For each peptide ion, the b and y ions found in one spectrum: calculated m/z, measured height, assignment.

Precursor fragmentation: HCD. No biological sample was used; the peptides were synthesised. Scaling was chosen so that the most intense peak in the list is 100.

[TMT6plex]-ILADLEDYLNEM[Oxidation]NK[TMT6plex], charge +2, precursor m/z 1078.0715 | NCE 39
343.254 99 b1
376.276 33 y1
456.338 62 b2
490.319 28 y2
527.375 31 b3
637.354 6 y3
642.402 100 b4
755.486 18 b5
766.397 3 y4
880.440 4 y5
884.529 18 b6
993.524 2 y6
999.556 47 b7
1156.587 3 y7
1162.619 13 b8
1271.614 1 y8
1275.703 8 b9
1389.746 4 b10
1518.789 3 b11

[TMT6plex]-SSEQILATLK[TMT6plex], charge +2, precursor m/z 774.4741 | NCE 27
317.202 41 b1
376.276 97 y1
404.234 24 b2
489.360 48 y2
533.277 58 b3
590.407 82 y3
661.335 78 b4
661.445 100 y4
887.504 79 b6
958.541 86 b7
1015.671 40 y7
1059.588 56 b8
1144.714 22 y8
1172.672 24 b9
1231.746 27 y9

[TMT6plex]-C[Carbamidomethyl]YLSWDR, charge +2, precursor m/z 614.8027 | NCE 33
175.119 100 y1
290.146 3 y2
390.201 18 b1
476.225 2 y3
553.264 16 b2
563.257 5 y4
666.348 25 b3
676.341 4 y5
753.380 26 b4
839.405 11 y6
939.460 4 b5
1054.487 33 b6

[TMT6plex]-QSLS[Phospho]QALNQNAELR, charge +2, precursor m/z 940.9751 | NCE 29
175.119 57 y1
288.203 73 y2
358.229 100 b1
445.261 47 b2
488.283 20 y4
558.345 50 b3
602.326 20 y5
730.384 23 y6
844.427 45 y7
924.439 14 b6
957.511 28 y8
1028.548 32 y9
1037.523 15 b7
1156.607 41 y10
1523.721 9 y13

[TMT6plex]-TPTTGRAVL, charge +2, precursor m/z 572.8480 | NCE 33
132.102 3 y1
231.170 8 y2
331.218 100 b1
407.743 4 y8++
422.248 40 b6++
457.766 14 b7++
507.301 39 b8++
515.330 2 y5
529.318 9 b3
616.378 3 y6
630.366 7 b4
687.387 4 b5
717.425 3 y7
814.478 80 y8

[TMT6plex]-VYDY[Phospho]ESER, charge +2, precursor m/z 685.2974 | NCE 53
175.119 100 y1
304.162 13 y2
329.239 45 b1
391.194 22 y3
492.302 12 b2
520.236 3 y4
607.329 53 b3
763.266 4 y5
850.359 2 b4

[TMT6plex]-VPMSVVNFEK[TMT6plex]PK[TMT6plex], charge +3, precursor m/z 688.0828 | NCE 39
329.239 100 b1
376.276 11 y1
415.797 16 y3++
426.291 3 b2
473.328 62 y2
480.318 4 y4++
553.852 8 y5++
557.332 4 b3
610.874 11 y6++
644.364 12 b4
660.408 11 y7++
709.942 4 y8++
743.432 10 b5
753.458 10 y9++
795.460 11 b10++
818.978 5 y10++
830.586 8 y3
842.501 5 b6
867.505 71 y11++
956.544 5 b7
959.629 7 y4
1103.612 2 b8
1106.697 5 y5
1220.740 11 y6
1232.655 3 b9
1319.809 5 y7
1505.909 1 y9

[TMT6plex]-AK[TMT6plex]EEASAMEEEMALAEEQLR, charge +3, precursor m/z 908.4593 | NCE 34
175.119 16 y1
301.207 3 b1
394.258 10 b3++
416.262 9 y3
458.779 28 b4++
494.297 13 b5++
537.813 34 b6++
545.304 13 y4
573.332 63 b7++
638.852 36 b8++
674.347 14 y5
703.374 49 b9++
745.384 43 y6
767.895 72 b10++
832.416 100 b11++
858.468 34 y7
897.936 30 b12++
916.550 4 b4
929.505 44 y8
933.455 42 b13++
989.997 4 b14++
1025.516 3 b15++
1060.546 33 y9
1145.657 11 b7
1189.588 18 y10
1275.129 11 b19++
1318.631 17 y11
1447.673 5 y12
1578.714 5 y13

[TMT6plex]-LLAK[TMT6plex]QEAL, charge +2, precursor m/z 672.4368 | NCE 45
132.102 6 y1
343.254 100 b1
442.820 17 b4++
456.338 60 b2
506.850 11 b5++
527.375 39 b3
571.371 13 b6++
817.498 13 y5
888.535 14 y6
1001.619 9 y7

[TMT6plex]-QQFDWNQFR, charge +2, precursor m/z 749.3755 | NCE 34
175.119 35 y1
322.187 8 y2
358.229 43 b1
450.246 5 y3
486.287 23 b2
564.289 5 y4
633.356 12 b3
748.383 99 b4
750.368 100 y5
865.395 6 y6
934.462 9 b5
1012.464 9 y7
1048.505 9 b6
1140.522 11 y8
1176.564 6 b7
1323.632 4 b8

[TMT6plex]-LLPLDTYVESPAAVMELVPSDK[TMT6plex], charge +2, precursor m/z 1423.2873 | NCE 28
343.254 7 b1
376.276 25 y1
456.338 32 b2
666.475 4 b4
675.387 100 y4
774.456 11 y5
781.502 29 b5
882.550 4 b6
887.540 7 y6
1016.583 4 y7
1045.613 7 b7
1144.682 11 b8
1147.623 7 y8
1195.622 4 y20++
1273.724 11 b9
1360.756 14 b10
1485.818 7 y12
1572.850 4 y13